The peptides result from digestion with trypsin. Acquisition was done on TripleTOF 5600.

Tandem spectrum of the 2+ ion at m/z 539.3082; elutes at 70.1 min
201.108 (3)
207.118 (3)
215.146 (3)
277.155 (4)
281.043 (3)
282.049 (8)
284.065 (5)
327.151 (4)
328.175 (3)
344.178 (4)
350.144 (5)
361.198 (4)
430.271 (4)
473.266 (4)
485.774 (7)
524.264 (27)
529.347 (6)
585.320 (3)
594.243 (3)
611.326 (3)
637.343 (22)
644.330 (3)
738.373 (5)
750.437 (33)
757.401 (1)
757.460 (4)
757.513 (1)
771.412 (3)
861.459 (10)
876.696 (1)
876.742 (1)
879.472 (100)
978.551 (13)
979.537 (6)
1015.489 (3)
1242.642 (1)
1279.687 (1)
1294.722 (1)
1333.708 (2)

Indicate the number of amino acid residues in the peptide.
8 residues.

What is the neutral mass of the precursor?
The expression (m/z − 1.00728) × 2 evaluates to 1076.602 Da.

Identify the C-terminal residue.
R = arginine.

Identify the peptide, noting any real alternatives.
{"VVELLYWR": "99%"}

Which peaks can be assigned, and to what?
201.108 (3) ?
207.118 (3) ?
215.146 (3) ?
277.155 (4) int. LY
281.043 (3) ?
282.049 (8) ?
284.065 (5) ?
327.151 (4) ?
328.175 (3) ?
344.178 (4) y2-NH3+
350.144 (5) ?
361.198 (4) y2+
430.271 (4) ?
473.266 (4) ?
485.774 (7) ?
524.264 (27) y3+
529.347 (6) ?
585.320 (3) ?
594.243 (3) ?
611.326 (3) ?
637.343 (22) y4+
644.330 (3) ?
738.373 (5) ?
750.437 (33) y5+
757.401 (1) ?
757.460 (4) ?
757.513 (1) ?
771.412 (3) ?
861.459 (10) y6-H2O+
876.696 (1) ?
876.742 (1) ?
879.472 (100) y6+
978.551 (13) y7+
979.537 (6) ?
1015.489 (3) ?
1242.642 (1) ?
1279.687 (1) ?
1294.722 (1) ?
1333.708 (2) ?

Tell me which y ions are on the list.
y2, y3, y4, y5, y6 and y7.